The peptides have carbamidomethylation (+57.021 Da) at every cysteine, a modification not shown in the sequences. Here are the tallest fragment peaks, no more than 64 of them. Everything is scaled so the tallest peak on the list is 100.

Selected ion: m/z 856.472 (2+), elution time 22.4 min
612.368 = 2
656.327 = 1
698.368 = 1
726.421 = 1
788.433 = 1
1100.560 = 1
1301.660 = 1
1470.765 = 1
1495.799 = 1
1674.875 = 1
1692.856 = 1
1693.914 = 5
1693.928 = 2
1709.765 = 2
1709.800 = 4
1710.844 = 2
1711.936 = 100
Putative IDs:
1) LKAVAENQANEQVVAK: probable
Elemental formula: C73H126N22O25
Bond coverage: 4 of 15
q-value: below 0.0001
Interpreted peaks: 612.368 b6, 698.368 b13²⁺, 726.421 b7, 1100.560 y10, 1470.765 y14, 1711.936 prec

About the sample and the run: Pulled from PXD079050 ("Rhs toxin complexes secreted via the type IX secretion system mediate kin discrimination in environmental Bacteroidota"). This one is from Chryseobacterium nematophagum. Sample conditions: material: culture supernatant (secreted proteins); genotype: wild type; time: overnight culture; extract: TCA precipitation. The peptides result from digestion with trypsin. Spectrometer: timsTOF HT.